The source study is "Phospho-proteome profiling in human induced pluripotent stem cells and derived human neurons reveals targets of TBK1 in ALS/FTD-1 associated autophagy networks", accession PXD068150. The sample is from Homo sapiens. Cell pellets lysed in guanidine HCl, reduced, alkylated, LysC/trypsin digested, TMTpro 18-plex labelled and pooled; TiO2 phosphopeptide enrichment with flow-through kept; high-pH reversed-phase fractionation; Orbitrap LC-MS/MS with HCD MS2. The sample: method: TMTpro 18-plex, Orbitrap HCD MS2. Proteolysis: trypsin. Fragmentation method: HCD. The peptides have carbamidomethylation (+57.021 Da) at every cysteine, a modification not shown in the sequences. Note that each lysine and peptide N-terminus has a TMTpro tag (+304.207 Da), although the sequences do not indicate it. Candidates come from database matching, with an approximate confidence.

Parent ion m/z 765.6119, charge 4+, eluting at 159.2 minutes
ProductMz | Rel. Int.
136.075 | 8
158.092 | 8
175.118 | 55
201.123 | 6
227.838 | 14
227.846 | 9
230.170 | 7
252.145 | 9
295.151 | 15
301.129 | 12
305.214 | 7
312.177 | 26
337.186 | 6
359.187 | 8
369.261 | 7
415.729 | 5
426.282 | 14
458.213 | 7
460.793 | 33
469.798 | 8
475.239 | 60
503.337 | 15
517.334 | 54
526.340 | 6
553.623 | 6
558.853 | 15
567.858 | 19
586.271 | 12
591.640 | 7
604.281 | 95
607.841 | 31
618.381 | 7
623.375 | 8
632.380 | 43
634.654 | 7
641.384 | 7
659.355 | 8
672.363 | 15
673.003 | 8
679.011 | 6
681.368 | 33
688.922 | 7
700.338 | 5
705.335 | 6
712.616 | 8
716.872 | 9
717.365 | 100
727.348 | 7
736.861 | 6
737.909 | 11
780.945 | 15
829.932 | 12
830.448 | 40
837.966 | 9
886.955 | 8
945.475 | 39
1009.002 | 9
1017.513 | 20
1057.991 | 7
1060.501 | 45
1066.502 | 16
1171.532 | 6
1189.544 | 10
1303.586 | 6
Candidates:
* KNS[Phospho]ITEIS[Phospho]DNEDDLLEYHR (confidence 75%)
* KNSIT[Phospho]EIS[Phospho]DNEDDLLEYHR (confidence 20%)
Protein's organism: Homo sapiens
Annotated peaks for the leading candidate:
136.075 immonium Y
158.092 y1-NH3
175.118 y1
295.151 y2-NH3
301.129 int(YH)
305.214 cleaved tag
312.177 y2
359.187 y5 2+
369.261 b1 2+
415.729 y6 2+
426.282 b2 2+
458.213 y3-NH3
460.793 b3-H3PO4 2+
475.239 y3
517.334 b4-H3PO4 2+
567.858 b5-H3PO4 2+
586.271 y4-H2O
604.281 y4
607.841 b5-H2O 2+
632.380 b6-H3PO4 2+
672.363 b6-H2O 2+
681.368 b6 2+
688.922 b7-H3PO4 2+
700.338 y5-NH3
717.365 y5
737.909 b7 2+
829.932 b9-H3PO4 2+
830.448 y6
886.955 b10-H3PO4 2+
945.475 y7
1060.501 y8
1066.502 b13-H3PO4 2+
1171.532 y9-H2O
1189.544 y9
1303.586 y10